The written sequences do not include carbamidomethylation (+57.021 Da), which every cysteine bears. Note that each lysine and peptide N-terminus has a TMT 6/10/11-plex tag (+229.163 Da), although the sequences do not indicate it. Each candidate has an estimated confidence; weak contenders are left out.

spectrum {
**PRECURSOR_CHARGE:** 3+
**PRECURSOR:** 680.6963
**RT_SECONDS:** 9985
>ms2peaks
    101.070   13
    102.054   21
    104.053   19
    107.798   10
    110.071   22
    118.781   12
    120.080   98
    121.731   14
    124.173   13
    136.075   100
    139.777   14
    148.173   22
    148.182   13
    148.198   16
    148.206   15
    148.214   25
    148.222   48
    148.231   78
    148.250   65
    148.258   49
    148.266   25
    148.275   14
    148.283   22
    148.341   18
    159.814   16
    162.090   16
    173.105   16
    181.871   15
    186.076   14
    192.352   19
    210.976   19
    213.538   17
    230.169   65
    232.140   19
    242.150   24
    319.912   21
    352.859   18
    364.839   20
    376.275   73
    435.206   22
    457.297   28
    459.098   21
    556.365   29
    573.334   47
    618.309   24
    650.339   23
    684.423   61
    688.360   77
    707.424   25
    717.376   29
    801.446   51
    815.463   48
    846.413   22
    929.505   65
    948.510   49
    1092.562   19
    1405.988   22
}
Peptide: QVVAGMNYFLDVEIGR
Probability: 99%
PTMs: only the fixed ones
Elemental formula: C89[13C]4H147N22[15N]O26S
Intensity explained: 45%
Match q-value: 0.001
Measured neutral mass: 2039.067 Da
Order taken from the database: Q1-V2, A4-G5, V12-I14, G15-R16
Peaks accounted for:
| m/z | ion |
|---|---|
| 101.070 | Imm-Q |
| 102.054 | Imm-E |
| 104.053 | Imm-M |
| 120.080 | Imm-F |
| 136.075 | Imm-Y |
| 230.169 | tag ion |
| 232.140 | y2 |
| 457.297 | b2 |
| 556.365 | b3 |
| 573.334 | y5 |
| 684.423 | b5 |
| 688.360 | y6 |
| 801.446 | y7 |
| 815.463 | b6 |
| 929.505 | b7 |
| 948.510 | y8 |
| 1092.562 | b8 |

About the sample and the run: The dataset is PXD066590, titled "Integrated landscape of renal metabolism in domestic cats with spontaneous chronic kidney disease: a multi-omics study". Sample organism: Felis catus. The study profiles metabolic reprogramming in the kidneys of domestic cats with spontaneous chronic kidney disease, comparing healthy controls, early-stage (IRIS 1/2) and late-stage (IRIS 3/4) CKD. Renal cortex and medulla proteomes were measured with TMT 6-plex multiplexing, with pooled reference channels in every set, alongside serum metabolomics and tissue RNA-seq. Conditions of this sample: material: kidney cortex. The proteins had been digested by trypsin. MS used: Orbitrap Fusion Lumos.